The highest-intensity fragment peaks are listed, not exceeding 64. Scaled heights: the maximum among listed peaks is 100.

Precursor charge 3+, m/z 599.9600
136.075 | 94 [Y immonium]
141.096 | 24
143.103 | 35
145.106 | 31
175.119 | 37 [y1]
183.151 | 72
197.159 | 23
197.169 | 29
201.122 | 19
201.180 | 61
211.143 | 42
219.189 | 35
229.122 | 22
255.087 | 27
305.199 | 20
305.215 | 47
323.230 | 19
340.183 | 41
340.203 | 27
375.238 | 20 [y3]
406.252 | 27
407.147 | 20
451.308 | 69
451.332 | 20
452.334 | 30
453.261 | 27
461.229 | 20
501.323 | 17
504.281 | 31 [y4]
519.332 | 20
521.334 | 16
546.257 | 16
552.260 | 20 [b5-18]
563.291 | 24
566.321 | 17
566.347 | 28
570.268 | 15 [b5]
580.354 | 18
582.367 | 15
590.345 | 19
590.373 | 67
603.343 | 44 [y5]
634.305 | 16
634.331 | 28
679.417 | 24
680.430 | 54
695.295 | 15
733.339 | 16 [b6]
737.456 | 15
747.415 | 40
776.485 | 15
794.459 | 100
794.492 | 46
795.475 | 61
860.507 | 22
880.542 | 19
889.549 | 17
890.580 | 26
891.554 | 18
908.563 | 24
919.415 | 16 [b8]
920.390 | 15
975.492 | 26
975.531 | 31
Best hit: HSMTLYADYIVESLR
Certainty: high, 90%
Modified residues: none
Elemental formula: C80H124N20O25S
Monoisotopic mass: 1796.8767 Da
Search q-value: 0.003
Order taken from the database: H1-L5, A7-D8, Y9-I10, S13-L14

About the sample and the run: The specimen is from Arachis hypogaea. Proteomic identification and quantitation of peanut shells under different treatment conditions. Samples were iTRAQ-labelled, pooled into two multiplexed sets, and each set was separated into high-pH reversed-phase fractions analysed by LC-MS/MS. Recorded for this sample: run type: fraction series; material: shell; extract: high-pH reversed-phase peptide fraction; itraq channels: mixed treatment conditions. The peptides come from proteins digested with trypsin. What were the spectra measured on? TripleTOF 5600.